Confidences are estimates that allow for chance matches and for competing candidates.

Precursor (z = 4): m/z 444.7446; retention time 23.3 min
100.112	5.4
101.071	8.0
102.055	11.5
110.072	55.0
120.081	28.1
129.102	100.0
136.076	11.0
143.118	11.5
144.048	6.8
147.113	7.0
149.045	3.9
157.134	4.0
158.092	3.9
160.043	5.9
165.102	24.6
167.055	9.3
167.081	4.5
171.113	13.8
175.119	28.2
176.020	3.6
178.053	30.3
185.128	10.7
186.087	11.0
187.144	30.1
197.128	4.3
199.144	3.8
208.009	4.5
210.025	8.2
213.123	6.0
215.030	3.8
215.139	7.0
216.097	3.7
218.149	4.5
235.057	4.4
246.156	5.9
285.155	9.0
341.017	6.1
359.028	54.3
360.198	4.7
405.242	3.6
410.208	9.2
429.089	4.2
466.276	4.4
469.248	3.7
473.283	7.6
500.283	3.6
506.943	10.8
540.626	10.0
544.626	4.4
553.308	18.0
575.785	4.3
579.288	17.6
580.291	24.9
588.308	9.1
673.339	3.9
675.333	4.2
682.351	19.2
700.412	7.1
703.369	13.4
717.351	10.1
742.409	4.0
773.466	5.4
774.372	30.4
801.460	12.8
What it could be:
* [+57.0215]-VTIVRPYAHESYKR	85%
* anything else	15%
Modifications: carbamidomethylation on the N-terminus
Theoretical neutral mass: 1774.9479 Da
Bond coverage: 9 of 13
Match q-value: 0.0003
Stretches of unproven order: V4-R5, P6-A8, Y12-K13
Fragment matches: 102.06 = Imm-E; 110.07 = Imm-H; 129.10 = a1; 136.08 = Imm-Y; 158.09 = y1-NH3; 175.12 = y1; 410.21 = y6++; 466.28 = y3; 469.25 = y11+++; 506.94 = y12+++; 540.63 = y13+++; 553.31 = y4; 575.79 = y9++; 682.35 = y5; 703.37 = y11++

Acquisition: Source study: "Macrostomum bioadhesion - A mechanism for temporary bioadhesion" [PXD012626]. The specimen is from Macrostomum lignano. Footprint, tail tissue or PNA pull-down proteins reduced (DTT), alkylated (iodoacetamide), digested with trypsin, chymotrypsin, V8, LysC or LysN, ZipTip C18 cleanup; nano-HPLC C18 column coupled to Q Exactive. Recorded for this sample: strain: DV1; material: adhesive footprints. Proteins were cut into peptides with trypsin. Recorded with HCD fragmentation (instrument: Q Exactive).